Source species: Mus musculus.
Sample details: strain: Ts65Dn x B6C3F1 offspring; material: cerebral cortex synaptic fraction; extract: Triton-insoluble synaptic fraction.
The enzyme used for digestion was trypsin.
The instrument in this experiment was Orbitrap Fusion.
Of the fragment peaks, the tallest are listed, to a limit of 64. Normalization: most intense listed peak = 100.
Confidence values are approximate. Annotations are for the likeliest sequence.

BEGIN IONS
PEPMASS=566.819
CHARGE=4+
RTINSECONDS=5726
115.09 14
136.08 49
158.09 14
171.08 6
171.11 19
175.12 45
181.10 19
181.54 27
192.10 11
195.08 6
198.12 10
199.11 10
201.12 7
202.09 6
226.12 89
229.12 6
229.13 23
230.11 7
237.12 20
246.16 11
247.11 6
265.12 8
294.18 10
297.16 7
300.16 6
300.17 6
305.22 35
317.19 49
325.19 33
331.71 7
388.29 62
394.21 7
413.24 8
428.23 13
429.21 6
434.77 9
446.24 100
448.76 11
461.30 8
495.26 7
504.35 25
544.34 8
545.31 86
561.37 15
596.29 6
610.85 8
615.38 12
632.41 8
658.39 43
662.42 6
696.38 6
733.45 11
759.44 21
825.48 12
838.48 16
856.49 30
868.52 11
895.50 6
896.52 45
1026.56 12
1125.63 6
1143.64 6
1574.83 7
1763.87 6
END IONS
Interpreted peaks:
175.12  y1
246.16  y2
317.19  y3
446.24  y4
545.31  y5
658.39  y6
759.44  y7
856.49  y8
1143.64  y11
265.12  b2
825.48  b4
413.24  b4^2
896.52  b5
448.76  b5^2
610.85  b8^2
158.09  y1-17
229.13  y2-17
300.17  y3-17
428.23  y4-18
429.21  y4-17
838.48  y8-18
1026.56  y10-18
1125.63  y11-18
247.11  b2-18
696.38  b10-17^2
237.12  a2
868.52  a5
171.11  internal TP-28
181.10  internal TP-18
198.12  internal PQ-28
199.11  internal TP
201.12  internal VE-28
226.12  internal PQ
229.12  internal VE
230.11  internal TQ
297.16  internal APQ
300.16  internal TPT
325.19  internal PQV
504.35  internal K[TMTpro]A
561.37  internal QK[TMTpro]
632.41  internal QK[TMTpro]A
662.42  internal TQK[TMTpro]
733.45  internal TQK[TMTpro]A
136.08  immonium Y
305.22  intact tag
Assignment: YTQK[TMTpro]APQVSTPTLVEAAR
Probability: 99%
Other candidates: n/a
Mods: a TMTpro tag on K4; Cleavages seen: 13 of 17; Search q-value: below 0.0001; From protein: Albumin (Alb, P07724); Protein positions: 435-452; Measured neutral mass: 2263.247 Da